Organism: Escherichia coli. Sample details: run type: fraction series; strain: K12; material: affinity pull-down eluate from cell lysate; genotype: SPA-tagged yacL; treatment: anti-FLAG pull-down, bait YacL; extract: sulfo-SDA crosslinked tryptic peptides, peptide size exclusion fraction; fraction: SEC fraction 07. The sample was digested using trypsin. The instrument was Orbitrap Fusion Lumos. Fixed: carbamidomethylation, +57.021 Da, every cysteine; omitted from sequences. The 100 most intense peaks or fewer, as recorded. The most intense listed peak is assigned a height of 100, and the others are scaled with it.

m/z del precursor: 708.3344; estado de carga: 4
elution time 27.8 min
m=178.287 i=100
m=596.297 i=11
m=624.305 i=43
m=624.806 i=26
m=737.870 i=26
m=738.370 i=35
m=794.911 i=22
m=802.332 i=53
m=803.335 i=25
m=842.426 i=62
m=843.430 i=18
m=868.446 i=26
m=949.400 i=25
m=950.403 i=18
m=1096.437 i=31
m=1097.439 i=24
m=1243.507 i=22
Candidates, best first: {"RGTENEDFM[+15.9949]FLNLGPNHPSAHGAFR": "90%"}
Modified residues: oxidation on M9
Monoisotopic mass: 2829.3041 Da
Error: +1.5 ppm
Matched intensity: 72%
Cleavages seen: 7 of 24
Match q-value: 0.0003
Protein's organism: Escherichia coli
Neutral mass: 2829.308 Da
Ions assigned: 842.426 [y(8)], 802.332 [b(7)], 624.305 [y(12)^2], 738.370 [y(14)^2 iso1], 1096.437 [b(9)], 737.870 [y(14)^2], 624.806 [y(12)^2 iso1], 803.335 [b(7) iso1], 949.400 [b(8)], 1097.439 [b(9) iso1], 1243.507 [b(10)], 843.430 [y(8) iso1], 950.403 [b(8) iso1]